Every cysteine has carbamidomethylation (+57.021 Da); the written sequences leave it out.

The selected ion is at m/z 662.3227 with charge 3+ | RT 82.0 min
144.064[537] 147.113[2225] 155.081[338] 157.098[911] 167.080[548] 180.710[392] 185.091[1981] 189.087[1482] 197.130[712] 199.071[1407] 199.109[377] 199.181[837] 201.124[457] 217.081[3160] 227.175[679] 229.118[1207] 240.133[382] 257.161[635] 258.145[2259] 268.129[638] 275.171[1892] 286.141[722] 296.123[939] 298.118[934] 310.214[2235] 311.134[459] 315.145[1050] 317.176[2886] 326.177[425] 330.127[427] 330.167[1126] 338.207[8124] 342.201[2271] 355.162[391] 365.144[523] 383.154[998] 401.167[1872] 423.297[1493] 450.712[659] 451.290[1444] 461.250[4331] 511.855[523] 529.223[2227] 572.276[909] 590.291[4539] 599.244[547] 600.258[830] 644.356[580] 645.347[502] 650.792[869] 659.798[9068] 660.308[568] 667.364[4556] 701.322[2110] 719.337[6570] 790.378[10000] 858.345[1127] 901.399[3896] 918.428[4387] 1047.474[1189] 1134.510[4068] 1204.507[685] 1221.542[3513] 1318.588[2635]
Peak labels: [(147.113, "y1 +K"), (275.171, "y2 +Q"), (461.250, "y3 +W"), (590.291, "y4 +E"), (719.337, "y5 +E"), (790.378, "y6 +A"), (918.428, "y7 +Q"), (1047.474, "y8 +E"), (1134.510, "y9 +S"), (1221.542, "y10 +S"), (1318.588, "y11 +P"), (659.798, "y11++"), (338.207, "b3 +(pyro)-QLL"), (451.290, "b4 +L"), (667.364, "b6 +DT"), (257.161, "y2-H2O"), (258.145, "y2-NH3"), (572.276, "y4-H2O"), (701.322, "y5-H2O"), (901.399, "y7-NH3"), (450.712, "y7-H2O++"), (1204.507, "y10-NH3"), (650.792, "y11-H2O++"), (197.130, "a2"), (310.214, "a3"), (423.297, "a4"), (157.098, "internal-PS-CO"), (167.080, "internal-PS-H2O"), (185.091, "internal-PS"), (189.087, "internal-DT-CO"), (199.071, "internal-DT-H2O"), (199.109, "internal-TP"), (199.181, "internal-LL-CO"), (201.124, "internal-LD-CO"), (217.081, "internal-DT"), (227.175, "internal-LL"), (229.118, "internal-LD"), (268.129, "internal-TPS-H2O"), (286.141, "internal-TPS"), (315.145, "internal-WQ"), (330.127, "internal-AEE"), (330.167, "internal-LDT"), (342.201, "internal-LLD"), (401.167, "internal-DTPS"), (529.223, "internal-PSSEQ"), (600.258, "internal-PSSEQA")]
Sequences that fit:
1. (pyro)-QLLLDTPSSEQAEEWQK: confident
PTMs: cyclisation to pyroglutamate on the N-terminus | Chemical formula: C87H133N21O32 | Mass error: +1.9 ppm | Bond coverage: 13 of 16 | Source protein: Uncharacterized protein (SMACR_02840, A0A8S8ZV32) | Residues: 78-94 | Taxon: Sordaria macrospora | Order not shown by the fragments: Q1-L3, D5-T6

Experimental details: organism=Sordaria macrospora. Digested with trypsin.